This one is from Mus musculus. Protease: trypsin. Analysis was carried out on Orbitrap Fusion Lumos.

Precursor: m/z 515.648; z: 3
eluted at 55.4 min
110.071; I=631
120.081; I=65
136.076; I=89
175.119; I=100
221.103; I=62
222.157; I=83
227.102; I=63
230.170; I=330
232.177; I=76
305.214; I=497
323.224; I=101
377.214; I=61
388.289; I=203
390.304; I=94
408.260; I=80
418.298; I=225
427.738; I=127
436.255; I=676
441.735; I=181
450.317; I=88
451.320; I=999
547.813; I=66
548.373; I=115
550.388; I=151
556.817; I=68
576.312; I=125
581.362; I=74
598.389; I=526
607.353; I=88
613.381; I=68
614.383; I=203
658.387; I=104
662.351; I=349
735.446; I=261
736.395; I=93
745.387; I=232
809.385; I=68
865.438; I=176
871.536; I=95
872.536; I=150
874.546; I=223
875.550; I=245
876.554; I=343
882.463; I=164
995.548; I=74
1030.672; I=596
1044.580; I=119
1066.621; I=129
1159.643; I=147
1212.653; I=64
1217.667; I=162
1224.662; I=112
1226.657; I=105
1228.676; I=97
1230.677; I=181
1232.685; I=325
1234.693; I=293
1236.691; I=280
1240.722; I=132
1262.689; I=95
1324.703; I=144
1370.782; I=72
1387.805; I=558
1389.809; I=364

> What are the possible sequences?
#1 [+304.2071]-RYEEIVK[+304.2071] | 98%

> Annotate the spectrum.
y1 (451.32); y2 (550.39); b3^2+ (377.21); b4 (882.46); b4^2+ (441.74); b5 (995.55); b6^2+ (547.81); b2-NH3 (607.35); b3-NH3 (736.40); b4-NH3 (865.44); Imm-Y (136.08); cleaved tag (305.21)